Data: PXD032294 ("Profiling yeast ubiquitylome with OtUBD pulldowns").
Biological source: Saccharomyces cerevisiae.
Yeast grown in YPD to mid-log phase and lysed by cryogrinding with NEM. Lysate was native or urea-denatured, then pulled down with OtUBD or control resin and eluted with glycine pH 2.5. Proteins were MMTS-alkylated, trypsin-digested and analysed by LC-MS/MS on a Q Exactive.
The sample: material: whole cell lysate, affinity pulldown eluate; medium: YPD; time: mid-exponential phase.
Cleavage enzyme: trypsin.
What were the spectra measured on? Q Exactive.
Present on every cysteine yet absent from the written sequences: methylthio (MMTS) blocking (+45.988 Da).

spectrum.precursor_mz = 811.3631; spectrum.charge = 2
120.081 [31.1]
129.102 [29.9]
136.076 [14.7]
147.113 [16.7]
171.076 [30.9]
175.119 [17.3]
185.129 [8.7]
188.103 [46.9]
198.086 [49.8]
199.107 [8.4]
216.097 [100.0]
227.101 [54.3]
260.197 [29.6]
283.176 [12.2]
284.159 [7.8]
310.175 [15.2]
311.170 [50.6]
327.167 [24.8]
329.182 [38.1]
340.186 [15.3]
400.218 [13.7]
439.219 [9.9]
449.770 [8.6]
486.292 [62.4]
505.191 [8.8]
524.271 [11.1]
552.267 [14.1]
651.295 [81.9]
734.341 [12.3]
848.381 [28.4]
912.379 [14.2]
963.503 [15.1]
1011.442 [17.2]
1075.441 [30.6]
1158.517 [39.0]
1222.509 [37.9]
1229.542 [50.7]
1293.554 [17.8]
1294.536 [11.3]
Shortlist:
* NTIAFYNM(ox)PDYEK (0.98)
Mods: oxidation on M8 | Molecular formula: C73H104N16O24S | Theoretical neutral mass: 1620.7130 Da | Intensity explained: 68% | Bond coverage: 8 of 12 | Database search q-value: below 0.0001 | From protein: DNA topoisomerase 2 (TOP2, P06786) | Residues: 574-586
Assignments: 120.08: Imm-F; 129.10: y1-H2O+; 136.08: Imm-Y; 147.11: y1+; 185.13: internal IA; 188.10: a2+; 198.09: b2-H2O+; 216.10: b2+; 311.17: b3-H2O+; 329.18: b3+; 400.22: b4+; 439.22: y3+; 505.19: internal PDYE; 651.30: y5+; 848.38: y7-CH4SO+; 912.38: y7+; 1011.44: y8-CH4SO+; 1075.44: y8+; 1158.52: y9-CH4SO+; 1222.51: y9+; 1229.54: y10-CH4SO+; 1293.55: y10+